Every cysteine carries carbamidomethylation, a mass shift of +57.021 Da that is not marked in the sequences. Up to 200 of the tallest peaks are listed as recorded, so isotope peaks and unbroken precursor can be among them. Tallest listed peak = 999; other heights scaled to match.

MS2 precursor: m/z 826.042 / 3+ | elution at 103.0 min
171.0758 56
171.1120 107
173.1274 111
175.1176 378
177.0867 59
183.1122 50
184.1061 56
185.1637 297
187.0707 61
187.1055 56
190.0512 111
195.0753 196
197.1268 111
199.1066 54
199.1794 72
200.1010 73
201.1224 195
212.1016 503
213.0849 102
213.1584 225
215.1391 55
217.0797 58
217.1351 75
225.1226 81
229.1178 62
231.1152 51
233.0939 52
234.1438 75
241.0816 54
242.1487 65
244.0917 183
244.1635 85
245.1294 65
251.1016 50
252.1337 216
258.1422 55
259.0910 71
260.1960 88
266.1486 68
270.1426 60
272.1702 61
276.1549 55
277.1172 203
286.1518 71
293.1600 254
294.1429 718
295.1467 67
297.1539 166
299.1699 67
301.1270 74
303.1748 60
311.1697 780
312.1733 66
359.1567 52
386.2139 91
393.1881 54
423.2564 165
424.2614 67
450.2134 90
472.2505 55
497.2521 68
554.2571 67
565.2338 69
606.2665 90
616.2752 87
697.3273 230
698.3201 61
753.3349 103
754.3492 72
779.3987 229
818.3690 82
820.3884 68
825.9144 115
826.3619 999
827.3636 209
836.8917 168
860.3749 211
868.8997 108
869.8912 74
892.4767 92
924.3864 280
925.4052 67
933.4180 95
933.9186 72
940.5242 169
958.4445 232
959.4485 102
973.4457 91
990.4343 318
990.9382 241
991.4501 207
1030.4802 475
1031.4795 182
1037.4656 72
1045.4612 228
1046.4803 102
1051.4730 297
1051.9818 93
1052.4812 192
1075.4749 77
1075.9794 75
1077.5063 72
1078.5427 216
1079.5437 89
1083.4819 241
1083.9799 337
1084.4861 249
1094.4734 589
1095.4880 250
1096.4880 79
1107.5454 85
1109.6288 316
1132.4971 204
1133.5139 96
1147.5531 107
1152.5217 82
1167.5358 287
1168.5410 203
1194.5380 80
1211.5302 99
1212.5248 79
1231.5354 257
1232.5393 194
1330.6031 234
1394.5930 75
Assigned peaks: y1 (175.1176), y2 (303.1748), y3 (450.2134), y4 (565.2338), y7 (924.3864), y8 (1037.4656), y9 (1094.4734), y10 (1231.5354), y10++ (616.2752), y11 (1394.5930), y13++ (818.3690), y14++ (868.8997), y15++ (933.4180), y16++ (990.4343), y17++ (1083.4819), b2 (212.1016), b3 (311.1697), b4 (497.2521), y2-NH3 (286.1518), y3-CH4SO (386.2139), y9-CH4SO (1030.4802), y10-CH4SO (1167.5358), y11-CH4SO (1330.6031), y12-NH3++ (753.3349), y14-CH4SO++ (836.8917), y14-NH3++ (860.3749), y16-CH4SO++ (958.4445), y17-CH4SO++ (1051.4730), b2-NH3 (195.0753), b3-H2O (293.1600), b3-NH3 (294.1429), a2 (184.1061), b3-NH3 iso1 (295.1467), b3 iso1 (312.1733), y15++ iso1 (933.9186), y16++ iso1 (990.9382), y9-CH4SO iso1 (1031.4795), y17-CH4SO++ iso1 (1051.9818), y17-CH4SO++ iso2 (1052.4812), y17++ iso1 (1083.9799), y17++ iso2 (1084.4861), y10-CH4SO iso1 (1168.5410), y10 iso1 (1232.5393)
Leading candidate: NPVWNETLQYHGITEEDM(ox)QR [99%]
Modified residues: oxidation on M18
Protein match: Rabphilin-3A (Rph3a, P47708)
Organism: Mus musculus
Neutral mass: 2475.104 Da
Residues the ladder does not order: N1-P2, L8-Q9, T14-E16

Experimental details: The biological source of the sample is Mus musculus. The sample: treatment: proximity labeling with Lamp1 bait. Proteins were cut into peptides with trypsin. Instrument = Q Exactive; fragmentation = HCD.